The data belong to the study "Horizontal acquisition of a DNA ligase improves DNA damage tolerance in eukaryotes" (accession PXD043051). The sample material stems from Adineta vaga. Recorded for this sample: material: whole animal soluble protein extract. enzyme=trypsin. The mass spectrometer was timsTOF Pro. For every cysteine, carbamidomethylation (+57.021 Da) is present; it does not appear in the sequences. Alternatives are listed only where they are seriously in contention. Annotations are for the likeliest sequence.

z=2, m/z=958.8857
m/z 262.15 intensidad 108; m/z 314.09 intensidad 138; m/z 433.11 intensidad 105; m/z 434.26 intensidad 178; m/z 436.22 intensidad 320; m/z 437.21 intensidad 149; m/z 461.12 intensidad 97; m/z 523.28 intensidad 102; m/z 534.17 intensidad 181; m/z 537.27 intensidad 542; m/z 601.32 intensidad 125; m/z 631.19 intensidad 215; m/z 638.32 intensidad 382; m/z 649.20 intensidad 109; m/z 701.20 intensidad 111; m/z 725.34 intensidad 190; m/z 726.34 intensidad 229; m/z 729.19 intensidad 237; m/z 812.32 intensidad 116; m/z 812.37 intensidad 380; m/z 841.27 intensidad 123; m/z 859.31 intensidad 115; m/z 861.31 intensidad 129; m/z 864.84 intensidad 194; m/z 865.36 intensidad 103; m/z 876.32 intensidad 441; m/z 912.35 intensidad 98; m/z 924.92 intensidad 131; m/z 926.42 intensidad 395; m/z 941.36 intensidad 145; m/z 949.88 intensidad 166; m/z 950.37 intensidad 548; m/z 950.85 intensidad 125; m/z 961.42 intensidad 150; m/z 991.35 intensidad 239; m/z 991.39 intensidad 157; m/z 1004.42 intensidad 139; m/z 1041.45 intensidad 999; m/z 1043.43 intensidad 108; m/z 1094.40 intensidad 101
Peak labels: 262.15 = y2, 436.22 = y4, 537.27 = y5, 638.32 = y6, 725.34 = y7, 812.37 = y8, 926.42 = y9, 1041.45 = y10, 864.84 = y16++, 876.32 = b8, 991.35 = b9, 859.31 = b8-NH3, 949.88 = precursor-H2O++, 950.37 = precursor-NH3++
Top hit: TSDDEDNVDNSSTTSSSR (confidence 99%)
Modifications: none
Chemical formula: C70H113N23O40
Calculated mass: 1915.7515 Da
Error: +2.8 ppm
Explained intensity: 58%
Neutral mass: 1915.757 Da
Order taken from the database: T1-S2, D3-V8, S17-R18